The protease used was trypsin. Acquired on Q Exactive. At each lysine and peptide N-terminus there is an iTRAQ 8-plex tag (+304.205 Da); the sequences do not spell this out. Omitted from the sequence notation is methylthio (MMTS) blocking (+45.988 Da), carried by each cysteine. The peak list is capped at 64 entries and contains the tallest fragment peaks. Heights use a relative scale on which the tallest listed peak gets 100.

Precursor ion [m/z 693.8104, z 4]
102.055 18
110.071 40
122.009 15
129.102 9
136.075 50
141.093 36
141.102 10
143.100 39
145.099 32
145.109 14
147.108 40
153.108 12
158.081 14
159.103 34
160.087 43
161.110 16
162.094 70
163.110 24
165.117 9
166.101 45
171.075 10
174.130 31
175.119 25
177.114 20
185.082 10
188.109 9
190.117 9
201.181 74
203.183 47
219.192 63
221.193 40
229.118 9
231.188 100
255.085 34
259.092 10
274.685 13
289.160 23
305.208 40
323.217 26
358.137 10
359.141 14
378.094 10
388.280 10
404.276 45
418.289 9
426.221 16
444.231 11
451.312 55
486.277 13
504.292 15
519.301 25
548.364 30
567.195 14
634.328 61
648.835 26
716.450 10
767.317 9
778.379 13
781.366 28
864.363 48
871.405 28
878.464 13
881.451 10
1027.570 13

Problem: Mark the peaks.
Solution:
175.119  y1
289.160  y2
567.195  y4
767.317  y6
864.363  y7
648.835  y8 2+
778.379  y11 2+
871.405  y13 2+
404.276  b1
519.301  b2
634.328  b3
781.366  b4
378.094  internal-DDM[+15.9949]
102.055  imm E
305.208  tag ion

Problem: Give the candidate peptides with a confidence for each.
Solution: VDDM[+15.9949]CTGEGSDKPTVCENR (confidence 99%)

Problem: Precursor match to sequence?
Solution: Since the calculated m/z is 693.8111, the error works out to -1.1 ppm.